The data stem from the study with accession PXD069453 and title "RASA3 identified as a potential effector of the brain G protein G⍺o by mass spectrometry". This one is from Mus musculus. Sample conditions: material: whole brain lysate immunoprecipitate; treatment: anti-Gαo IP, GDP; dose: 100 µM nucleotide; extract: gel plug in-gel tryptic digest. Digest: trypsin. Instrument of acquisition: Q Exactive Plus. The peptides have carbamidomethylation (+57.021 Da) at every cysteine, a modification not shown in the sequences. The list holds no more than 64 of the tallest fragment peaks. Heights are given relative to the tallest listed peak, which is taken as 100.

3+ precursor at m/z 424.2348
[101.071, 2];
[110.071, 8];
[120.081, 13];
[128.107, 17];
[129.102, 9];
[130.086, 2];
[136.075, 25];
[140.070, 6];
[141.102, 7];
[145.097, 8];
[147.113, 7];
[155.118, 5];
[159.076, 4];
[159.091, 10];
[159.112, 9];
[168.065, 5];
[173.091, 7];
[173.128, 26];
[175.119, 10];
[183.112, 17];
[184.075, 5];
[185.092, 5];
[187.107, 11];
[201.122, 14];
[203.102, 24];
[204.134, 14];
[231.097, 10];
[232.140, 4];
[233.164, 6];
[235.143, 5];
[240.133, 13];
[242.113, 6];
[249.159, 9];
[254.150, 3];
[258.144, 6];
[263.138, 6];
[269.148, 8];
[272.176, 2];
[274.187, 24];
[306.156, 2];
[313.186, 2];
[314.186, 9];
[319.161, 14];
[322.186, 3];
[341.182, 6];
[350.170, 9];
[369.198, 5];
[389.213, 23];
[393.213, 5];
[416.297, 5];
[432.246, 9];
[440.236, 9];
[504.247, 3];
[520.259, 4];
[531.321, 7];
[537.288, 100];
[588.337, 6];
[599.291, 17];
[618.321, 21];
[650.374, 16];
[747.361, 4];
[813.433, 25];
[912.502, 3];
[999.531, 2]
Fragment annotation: 110.07 -> Imm-H, 136.08 -> Imm-Y, 145.10 -> int. TA-CO, 159.08 -> int. AS, 159.11 -> int. SV-CO, 173.09 -> int. TA, 173.13 -> a(2), 175.12 -> y(1), 183.11 -> b(2)-H2O, 187.11 -> int. SV, 201.12 -> b(2), 232.14 -> y(2), 235.14 -> int. VY-CO, 240.13 -> int. ASV-H2O, 254.15 -> b(3)-H2O, 258.14 -> int. ASV, 263.14 -> int. VY, 269.15 -> y(5)++, 306.16 -> int. PAH, 341.18 -> b(4)-H2O, 350.17 -> int. SVY, 369.20 -> y(3), 440.24 -> y(4), 520.26 -> y(5)-NH3, 537.29 -> y(5), 650.37 -> y(6), 813.43 -> y(7), 912.50 -> y(8), 999.53 -> y(9)
Candidate sequences:
  VTASVYIPAHGR: 0.99
Mods: none
Molecular formula: C57H91N17O16
Monoisotopic mass: 1269.6830 Da
Precursor error: -0.3 ppm
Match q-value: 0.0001
Protein match: WD repeat-containing protein 7 (Wdr7, Q920I9)